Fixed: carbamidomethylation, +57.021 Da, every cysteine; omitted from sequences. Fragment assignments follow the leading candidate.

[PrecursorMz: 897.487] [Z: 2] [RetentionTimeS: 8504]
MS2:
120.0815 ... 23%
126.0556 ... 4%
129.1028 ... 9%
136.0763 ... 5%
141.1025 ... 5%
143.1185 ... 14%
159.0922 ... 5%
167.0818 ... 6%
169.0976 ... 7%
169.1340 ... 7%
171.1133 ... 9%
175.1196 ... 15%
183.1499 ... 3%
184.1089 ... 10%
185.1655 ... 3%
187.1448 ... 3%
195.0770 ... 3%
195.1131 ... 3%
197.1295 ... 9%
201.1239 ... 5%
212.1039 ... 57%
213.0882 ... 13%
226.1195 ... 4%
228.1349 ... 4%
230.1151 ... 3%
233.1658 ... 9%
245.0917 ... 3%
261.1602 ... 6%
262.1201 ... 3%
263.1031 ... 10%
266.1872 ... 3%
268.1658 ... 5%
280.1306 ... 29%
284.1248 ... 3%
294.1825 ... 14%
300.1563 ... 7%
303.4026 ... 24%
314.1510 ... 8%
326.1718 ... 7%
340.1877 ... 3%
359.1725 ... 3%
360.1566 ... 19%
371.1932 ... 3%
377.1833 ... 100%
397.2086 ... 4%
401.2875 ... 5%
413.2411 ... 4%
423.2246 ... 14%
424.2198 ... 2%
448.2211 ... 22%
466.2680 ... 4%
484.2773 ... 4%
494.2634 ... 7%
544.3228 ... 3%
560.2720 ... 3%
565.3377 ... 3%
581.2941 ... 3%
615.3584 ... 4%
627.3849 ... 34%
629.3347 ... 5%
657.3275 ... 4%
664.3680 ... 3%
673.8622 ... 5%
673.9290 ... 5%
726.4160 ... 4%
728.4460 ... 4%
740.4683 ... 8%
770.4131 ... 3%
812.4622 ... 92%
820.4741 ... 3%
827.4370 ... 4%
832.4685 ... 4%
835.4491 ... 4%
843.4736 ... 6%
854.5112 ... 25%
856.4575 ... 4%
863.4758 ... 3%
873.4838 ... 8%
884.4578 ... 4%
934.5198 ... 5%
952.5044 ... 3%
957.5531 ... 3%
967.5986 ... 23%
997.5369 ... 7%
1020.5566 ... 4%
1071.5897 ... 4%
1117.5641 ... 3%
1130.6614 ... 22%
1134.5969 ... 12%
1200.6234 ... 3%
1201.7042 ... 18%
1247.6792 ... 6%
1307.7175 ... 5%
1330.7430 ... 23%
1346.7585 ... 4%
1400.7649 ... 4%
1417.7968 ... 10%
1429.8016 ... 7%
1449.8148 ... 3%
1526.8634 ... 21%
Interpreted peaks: 120.0815 [immonium F]; 143.1185 [a2]; 171.1133 [b2]; 262.1201 [y2-H2O]; 263.1031 [y2-NH3]; 268.1658 [int VAP]; 280.1306 [y2]; 300.1563 [b3]; 359.1725 [y3-H2O]; 360.1566 [y3-NH3]; 377.1833 [y3]; 413.2411 [b4]; 448.2211 [y4]; 466.2680 [b5-H2O]; 484.2773 [b5]; 581.2941 [b6-NH3]; 726.4160 [b7]; 856.4575 [b8-NH3]; 873.4838 [b8]; 1020.5566 [b9]; 1117.5641 [b10-NH3]; 1134.5969 [b10]; 1247.6792 [b11]; 1346.7585 [b12]; 1400.7649 [b13-NH3]; 1417.7968 [b13]
Possible sequences:
  GIELANKFFNIVAPNF 0.99
Elemental formula: C86H128N20O22 | Intensity explained: 32% | Backbone bonds with an ion: 12 of 15 | Organism: Drosophila melanogaster | Cleavage: one end was not made by the enzyme | Stretches of unproven order: G1-I2, N6-K7, N15-F16

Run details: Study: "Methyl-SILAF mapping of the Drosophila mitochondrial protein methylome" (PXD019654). Organism of origin: Drosophila melanogaster. The digest was prepared with trypsin. Frag. method: HCD.